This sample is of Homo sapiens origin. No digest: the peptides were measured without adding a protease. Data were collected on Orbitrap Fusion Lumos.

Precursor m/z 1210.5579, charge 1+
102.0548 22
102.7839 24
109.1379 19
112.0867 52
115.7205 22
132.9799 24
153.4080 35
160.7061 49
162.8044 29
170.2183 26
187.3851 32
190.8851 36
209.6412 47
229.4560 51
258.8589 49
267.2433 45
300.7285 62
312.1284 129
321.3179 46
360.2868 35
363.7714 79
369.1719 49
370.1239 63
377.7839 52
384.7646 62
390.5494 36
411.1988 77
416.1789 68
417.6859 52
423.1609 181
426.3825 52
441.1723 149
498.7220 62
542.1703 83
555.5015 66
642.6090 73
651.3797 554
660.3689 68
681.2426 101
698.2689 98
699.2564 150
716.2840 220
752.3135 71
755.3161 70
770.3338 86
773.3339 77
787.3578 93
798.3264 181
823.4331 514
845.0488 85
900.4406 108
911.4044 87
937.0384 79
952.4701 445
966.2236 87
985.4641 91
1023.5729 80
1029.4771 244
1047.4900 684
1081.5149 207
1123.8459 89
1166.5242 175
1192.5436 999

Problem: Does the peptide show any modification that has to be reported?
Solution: None.

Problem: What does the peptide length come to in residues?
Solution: It contains 10 residues.

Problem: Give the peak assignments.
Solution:
651.3797 y(5)+
823.4331 y(7)+
952.4701 y(8)+
1081.5149 y(9)+
716.2840 b(6)+
1029.4771 b(9)+
542.1703 b(5)-H2O+
698.2689 b(6)-H2O+
699.2564 b(6)-NH3+
798.3264 b(7)-NH3+
911.4044 b(8)-NH3+
102.0548 a(1)+
1192.5436 precursor-H2O+
112.0867 immonium R-NH3

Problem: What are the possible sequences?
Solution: EEEGDRVITY
Reliability: 99%
Could also be: none found

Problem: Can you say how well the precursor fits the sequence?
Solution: Theory gives m/z 1210.5586; the error is then -0.6 ppm.

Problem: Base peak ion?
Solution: Ion precursor-H2O+ is the peak at m/z 1192.5436: the whole peptide after loss of water.

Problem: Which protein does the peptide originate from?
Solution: Cullin-4A (CUL4A, Q13619), residues 268 to 277.